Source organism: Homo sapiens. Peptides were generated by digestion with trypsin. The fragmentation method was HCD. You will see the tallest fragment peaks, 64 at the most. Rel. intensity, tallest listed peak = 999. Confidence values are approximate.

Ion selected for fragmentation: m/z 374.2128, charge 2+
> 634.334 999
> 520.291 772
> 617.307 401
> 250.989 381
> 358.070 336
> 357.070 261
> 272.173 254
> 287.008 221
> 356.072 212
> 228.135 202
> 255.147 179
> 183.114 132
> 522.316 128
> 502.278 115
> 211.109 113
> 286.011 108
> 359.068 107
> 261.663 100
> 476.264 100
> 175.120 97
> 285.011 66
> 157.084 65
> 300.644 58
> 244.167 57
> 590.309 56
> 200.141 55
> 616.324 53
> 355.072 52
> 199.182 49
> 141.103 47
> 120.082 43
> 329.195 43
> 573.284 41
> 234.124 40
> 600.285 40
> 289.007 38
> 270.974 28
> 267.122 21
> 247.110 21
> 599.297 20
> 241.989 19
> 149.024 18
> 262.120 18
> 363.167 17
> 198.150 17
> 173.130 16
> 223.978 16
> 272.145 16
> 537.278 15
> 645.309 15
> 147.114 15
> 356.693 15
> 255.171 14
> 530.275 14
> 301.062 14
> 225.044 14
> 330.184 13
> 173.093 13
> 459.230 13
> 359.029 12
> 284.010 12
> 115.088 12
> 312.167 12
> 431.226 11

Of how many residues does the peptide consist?
Residues: 6.

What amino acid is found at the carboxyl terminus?
Arginine, i.e. R.

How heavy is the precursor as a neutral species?
Take the m/z, subtract 1.00728, multiply what remains by 2, and you get 746.411 Da.

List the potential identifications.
{"INFTPR": "highly likely"}

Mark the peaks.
{"immonium F": 120.082, "y1": 175.120, "a2": 200.141, "b2-NH3": 211.109, "b2": 228.135, "internal NF-CO": 234.124, "y2-NH3": 255.147, "internal NF": 262.120, "y2": 272.173, "internal NFT": 363.167, "b4-NH3": 459.230, "y4-H2O": 502.278, "y4": 520.291, "y5-H2O": 616.324, "y5-NH3": 617.307, "y5": 634.334}

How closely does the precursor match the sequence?
Calc. m/z 374.2110, error +4.7 ppm.